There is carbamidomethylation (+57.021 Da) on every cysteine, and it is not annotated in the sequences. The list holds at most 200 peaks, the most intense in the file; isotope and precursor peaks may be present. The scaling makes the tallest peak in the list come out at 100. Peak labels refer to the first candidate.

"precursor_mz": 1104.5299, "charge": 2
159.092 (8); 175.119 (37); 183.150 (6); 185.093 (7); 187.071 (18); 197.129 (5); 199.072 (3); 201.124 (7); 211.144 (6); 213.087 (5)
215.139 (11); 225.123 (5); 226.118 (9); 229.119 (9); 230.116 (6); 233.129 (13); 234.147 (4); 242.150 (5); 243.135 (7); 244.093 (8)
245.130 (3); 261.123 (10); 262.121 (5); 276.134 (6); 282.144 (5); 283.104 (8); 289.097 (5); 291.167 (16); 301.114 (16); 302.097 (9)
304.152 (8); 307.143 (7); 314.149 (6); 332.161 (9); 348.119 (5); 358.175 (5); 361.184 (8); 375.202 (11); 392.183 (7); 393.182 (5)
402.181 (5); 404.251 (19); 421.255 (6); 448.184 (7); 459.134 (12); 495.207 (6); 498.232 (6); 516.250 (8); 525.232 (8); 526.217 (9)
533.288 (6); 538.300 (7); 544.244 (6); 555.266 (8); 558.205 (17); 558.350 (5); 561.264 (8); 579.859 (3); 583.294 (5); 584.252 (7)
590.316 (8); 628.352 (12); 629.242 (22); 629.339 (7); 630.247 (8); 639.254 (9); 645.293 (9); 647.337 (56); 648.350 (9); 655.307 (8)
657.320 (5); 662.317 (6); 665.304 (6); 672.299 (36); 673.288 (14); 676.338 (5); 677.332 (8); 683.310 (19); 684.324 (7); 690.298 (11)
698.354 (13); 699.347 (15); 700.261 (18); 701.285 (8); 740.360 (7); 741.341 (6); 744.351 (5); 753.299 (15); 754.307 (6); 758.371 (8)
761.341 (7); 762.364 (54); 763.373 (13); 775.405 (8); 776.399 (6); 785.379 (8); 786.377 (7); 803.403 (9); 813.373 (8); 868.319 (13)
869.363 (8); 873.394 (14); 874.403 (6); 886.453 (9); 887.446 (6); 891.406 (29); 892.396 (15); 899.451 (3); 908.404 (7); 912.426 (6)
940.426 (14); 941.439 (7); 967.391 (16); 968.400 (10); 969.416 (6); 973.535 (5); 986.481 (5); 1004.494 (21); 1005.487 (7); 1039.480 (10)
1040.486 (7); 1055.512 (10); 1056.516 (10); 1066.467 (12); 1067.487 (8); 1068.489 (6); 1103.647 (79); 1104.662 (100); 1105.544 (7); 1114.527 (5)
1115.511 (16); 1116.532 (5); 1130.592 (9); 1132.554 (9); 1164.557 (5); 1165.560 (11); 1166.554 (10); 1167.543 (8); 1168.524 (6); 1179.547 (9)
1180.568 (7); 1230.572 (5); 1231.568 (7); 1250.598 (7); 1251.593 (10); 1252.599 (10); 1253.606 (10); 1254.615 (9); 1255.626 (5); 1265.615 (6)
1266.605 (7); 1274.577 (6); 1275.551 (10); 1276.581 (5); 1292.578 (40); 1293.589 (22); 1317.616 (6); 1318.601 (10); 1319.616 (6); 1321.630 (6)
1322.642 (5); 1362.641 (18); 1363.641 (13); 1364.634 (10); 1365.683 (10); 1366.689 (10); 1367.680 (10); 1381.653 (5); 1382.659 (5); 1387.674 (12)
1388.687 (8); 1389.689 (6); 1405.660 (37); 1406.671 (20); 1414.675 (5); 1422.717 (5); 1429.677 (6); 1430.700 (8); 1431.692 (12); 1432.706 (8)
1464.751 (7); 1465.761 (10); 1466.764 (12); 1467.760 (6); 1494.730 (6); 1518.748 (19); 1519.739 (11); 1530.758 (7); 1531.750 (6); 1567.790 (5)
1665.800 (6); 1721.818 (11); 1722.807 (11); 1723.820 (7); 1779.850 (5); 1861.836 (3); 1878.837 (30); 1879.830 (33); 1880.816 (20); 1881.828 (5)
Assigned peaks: 234.147 y2, 291.167 y3, 404.251 y4, 533.288 y5, 590.316 y6, 647.337 y7, 762.364 y8, 891.406 y9, 1004.494 y10, 1132.554 y11, 1292.578 y12, 1405.660 y13, 1518.748 y14, 1779.850 y16, 243.135 b2, 803.403 b7, 744.351 y8-H2O, 873.394 y9-H2O, 986.481 y10-H2O, 1114.527 y11-H2O, 1115.511 y11-NH3, 1274.577 y12-H2O, 1275.551 y12-NH3, 225.123 b2-H2O, 282.144 b3-H2O, 525.232 b5-H2O, 526.217 b5-NH3, 672.299 b6-H2O, 673.288 b6-NH3, 785.379 b7-H2O, 899.451 b8-NH3, 1429.677 b12-NH3, 215.139 a2, 244.093 internal GGE, 283.104 internal GEN-H2O, 301.114 internal GEN, 302.097 internal EN[Deamidated]G, 375.202 internal NFL, 402.181 internal LCQ, 448.184 internal GENF, 763.373 y8 isotope, 786.377 b7-H2O isotope, 874.403 y9-H2O isotope, 1293.589 y12 isotope, 1406.671 y13 isotope, 1519.739 y14 isotope
Potential peptides: {"EIGENFLLCQIEN[Deamidated]GGELGSK": "99%"}
Theoretical neutral mass: 2207.0416 Da; Mass error: +1.6 ppm; Share of listed intensity explained: 30%; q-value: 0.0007; Protein: Pyruvate kinase (DPMN_181123, A0A9D4I507); Location: 239-258; Observed mass: 2207.045 Da

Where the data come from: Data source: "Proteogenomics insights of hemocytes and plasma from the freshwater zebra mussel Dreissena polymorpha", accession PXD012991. Sample species: Dreissena polymorpha. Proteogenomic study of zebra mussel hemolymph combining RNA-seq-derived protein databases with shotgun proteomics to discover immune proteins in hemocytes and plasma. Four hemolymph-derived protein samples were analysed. The protein sample was treated with trypsin for digestion. Mass spectrometer: Q Exactive.